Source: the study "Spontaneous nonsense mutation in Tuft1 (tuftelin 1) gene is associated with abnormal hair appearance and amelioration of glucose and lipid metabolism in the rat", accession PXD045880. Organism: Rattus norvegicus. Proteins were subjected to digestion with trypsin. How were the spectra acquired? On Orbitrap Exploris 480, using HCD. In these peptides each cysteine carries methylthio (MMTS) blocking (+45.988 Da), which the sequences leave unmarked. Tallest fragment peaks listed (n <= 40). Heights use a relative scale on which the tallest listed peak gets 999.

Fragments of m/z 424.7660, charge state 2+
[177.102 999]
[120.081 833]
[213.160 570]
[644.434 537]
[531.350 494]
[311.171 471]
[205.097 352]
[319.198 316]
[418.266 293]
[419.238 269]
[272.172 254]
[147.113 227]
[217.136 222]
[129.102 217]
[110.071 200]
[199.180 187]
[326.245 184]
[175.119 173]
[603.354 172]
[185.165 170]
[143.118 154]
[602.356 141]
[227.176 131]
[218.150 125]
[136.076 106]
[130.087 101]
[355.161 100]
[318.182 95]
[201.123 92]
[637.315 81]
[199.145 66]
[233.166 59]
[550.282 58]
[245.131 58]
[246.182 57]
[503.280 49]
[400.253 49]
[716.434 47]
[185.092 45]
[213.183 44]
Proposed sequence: GFLLVTAK (0.99)
Formula: C41H69N9O10; Error: +0.8 ppm; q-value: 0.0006; Order not fixed by the main ion series: G1-F2
Annotated peaks: 147.113 y1 +K, 218.150 y2 +A, 319.198 y3 +T, 418.266 y4 +V, 531.350 y5 +L, 644.434 y6 +L, 205.097 b2 +GF, 318.182 b3 +L, 129.102 y1-H2O, 130.087 y1-NH3, 201.123 y2-NH3, 400.253 y4-H2O, 177.102 a2, 185.165 internal LV-CO, 199.180 internal LL-CO, 213.160 internal LV, 227.176 internal LL, 326.245 internal LLV, 120.081 Imm-F